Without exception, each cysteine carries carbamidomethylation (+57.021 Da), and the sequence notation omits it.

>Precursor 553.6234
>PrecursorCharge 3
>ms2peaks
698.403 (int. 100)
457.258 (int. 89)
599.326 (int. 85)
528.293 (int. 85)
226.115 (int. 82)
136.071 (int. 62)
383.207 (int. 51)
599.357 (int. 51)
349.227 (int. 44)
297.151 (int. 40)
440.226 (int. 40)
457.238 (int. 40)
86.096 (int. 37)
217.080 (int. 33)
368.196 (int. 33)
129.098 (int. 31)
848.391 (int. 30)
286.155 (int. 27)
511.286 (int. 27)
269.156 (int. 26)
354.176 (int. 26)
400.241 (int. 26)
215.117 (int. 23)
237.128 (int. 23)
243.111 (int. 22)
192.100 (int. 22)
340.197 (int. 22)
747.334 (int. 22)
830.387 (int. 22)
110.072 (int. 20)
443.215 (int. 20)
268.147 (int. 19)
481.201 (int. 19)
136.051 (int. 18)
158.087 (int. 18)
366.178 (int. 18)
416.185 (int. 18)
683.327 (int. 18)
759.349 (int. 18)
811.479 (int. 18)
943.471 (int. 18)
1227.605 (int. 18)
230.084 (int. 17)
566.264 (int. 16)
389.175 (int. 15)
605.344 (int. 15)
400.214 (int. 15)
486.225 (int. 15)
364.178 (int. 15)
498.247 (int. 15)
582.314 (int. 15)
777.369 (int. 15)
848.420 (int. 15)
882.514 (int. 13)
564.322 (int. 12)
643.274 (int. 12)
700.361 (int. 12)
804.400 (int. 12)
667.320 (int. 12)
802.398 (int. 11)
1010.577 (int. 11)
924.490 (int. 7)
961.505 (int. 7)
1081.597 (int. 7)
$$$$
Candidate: YTDTPAGAALVAAGPQR, probability 99%
Modified residues: none; Elemental formula: C72H115N21O24; Monoisotopic mass: 1657.8424 Da; Matched intensity: 42%; Bonds covered: 9 of 16; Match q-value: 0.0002; Protein match: Phosphoenolpyruvate carboxykinase (ATP) (pckA, A6TF26); Location: 524-540; Protein's organism: Klebsiella pneumoniae; Observed mass: 1657.848 Da; Stretches of unproven order: Y1-T4, G7-A8, G14-R17
Labelled peaks:
86.10  imm L/I
237.13  a2
286.16  y2-NH3
368.20  internal PAGAA
383.21  y3-NH3
440.23  y4-NH3
457.26  y4
481.20  b4
528.29  y5
582.31  y6-NH3
599.33  y6
698.40  y7
759.35  b8-H2O
811.48  y8
830.39  b9-H2O
848.39  b9
882.51  y9
943.47  b10-H2O
1010.58  y11
1081.60  y12

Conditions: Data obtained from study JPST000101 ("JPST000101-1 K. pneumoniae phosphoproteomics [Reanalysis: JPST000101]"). Sampled organism(s): Klebsiella pneumoniae. The sample: extract: phosphopeptide enrichment. Digestion of the proteins employed trypsin. Which instrument? TripleTOF 5600.